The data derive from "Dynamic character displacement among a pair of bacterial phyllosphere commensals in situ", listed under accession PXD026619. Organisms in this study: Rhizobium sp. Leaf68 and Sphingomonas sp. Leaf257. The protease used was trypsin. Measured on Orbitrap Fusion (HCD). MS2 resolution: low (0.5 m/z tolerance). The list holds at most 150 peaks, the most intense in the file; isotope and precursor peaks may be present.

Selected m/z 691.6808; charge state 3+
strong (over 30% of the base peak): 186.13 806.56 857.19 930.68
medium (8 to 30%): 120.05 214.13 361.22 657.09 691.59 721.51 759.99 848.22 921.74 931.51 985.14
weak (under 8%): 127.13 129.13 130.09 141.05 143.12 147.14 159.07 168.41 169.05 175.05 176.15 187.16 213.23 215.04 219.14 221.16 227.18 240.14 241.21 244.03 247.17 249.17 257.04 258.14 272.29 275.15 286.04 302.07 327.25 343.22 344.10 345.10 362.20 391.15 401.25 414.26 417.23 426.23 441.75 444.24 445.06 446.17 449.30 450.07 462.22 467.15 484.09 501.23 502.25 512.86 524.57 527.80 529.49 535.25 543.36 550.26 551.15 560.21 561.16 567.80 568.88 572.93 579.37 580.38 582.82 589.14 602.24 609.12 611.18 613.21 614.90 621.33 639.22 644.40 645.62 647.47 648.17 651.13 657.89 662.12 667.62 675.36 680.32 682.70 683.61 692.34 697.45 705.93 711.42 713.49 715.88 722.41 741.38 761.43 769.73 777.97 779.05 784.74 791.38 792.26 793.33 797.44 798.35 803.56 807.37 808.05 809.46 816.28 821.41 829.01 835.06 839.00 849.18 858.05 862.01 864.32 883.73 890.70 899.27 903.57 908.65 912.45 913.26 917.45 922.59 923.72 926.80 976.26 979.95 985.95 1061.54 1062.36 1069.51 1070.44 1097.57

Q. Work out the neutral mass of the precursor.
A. Neutral mass = 3 × (m/z − 1.00728) = 2072.021 Da.

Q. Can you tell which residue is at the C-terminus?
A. K, that is, lysine.

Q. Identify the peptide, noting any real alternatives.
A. NVFTGLESRPYSTATSSQK
Posterior probability: 99%

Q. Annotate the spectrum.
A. 120.05 is Imm-F; 129.13 is y1-H2O; 147.14 is y1; 186.13 is a2; 214.13 is b2; 258.14 is y2-NH3; 275.15 is y2; 343.22 is b3-H2O; 361.22 is b3; 449.30 is y4; 462.22 is b4; 550.26 is y5; 551.15 is y5 iso1; 657.09 is y12++; 721.51 is y13++; 777.97 is y14++; 791.38 is y8-H2O; 792.26 is y8-H2O iso1; 806.56 is y15++; 857.19 is y16++; 921.74 is y17-H2O++; 930.68 is y17++; 1069.51 is y10; 1070.44 is y10 iso1

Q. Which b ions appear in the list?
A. b2, b3 and b4.